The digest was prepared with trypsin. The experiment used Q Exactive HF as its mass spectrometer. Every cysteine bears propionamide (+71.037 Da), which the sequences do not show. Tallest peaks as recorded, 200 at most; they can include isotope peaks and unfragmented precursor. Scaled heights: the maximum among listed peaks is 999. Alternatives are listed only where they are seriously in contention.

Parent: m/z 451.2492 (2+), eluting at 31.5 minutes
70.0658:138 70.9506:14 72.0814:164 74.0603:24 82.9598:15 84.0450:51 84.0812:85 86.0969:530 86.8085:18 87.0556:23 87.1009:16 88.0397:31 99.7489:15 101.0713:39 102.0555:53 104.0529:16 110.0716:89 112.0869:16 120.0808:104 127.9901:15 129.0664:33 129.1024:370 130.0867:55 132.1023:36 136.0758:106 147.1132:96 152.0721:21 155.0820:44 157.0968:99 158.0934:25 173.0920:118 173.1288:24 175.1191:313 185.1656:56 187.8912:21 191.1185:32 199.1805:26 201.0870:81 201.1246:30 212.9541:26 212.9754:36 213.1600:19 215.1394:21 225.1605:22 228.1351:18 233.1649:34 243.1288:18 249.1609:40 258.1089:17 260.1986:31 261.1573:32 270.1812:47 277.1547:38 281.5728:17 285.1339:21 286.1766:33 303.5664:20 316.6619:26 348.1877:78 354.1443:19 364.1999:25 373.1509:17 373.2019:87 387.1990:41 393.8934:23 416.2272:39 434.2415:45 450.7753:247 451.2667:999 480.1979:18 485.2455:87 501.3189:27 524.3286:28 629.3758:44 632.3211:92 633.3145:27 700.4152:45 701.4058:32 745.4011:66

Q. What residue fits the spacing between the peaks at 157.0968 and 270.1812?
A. Gap 113.0844: leucine or isoleucine (L/I), residue mass 113.0841.

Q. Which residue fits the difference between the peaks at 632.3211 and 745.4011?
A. Gap: 113.0800 | Match: leucine or isoleucine (L/I) | Residue mass: 113.0841

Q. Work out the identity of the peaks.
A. 147.1132: y1; 261.1573: y3; 348.1877: y4; 485.2455: y5; 243.1288: y5(2+); 632.3211: y6; 316.6619: y6(2+); 745.4011: y7; 373.2019: y7(2+); 157.0968: b2; 270.1812: b3; 130.0867: y1-NH3; 364.1999: y7-H2O(2+); 129.1024: a2; 185.1656: int. VL-CO; 213.1600: int. VL; 285.1339: int. FH; 72.0814: imm(V); 84.0812: imm(K-NH3); 86.0969: imm(L/I); 110.0716: imm(H); 120.0808: imm(F); 87.1009: imm(L/I)+i

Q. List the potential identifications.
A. GVLFHSGGK - 0.99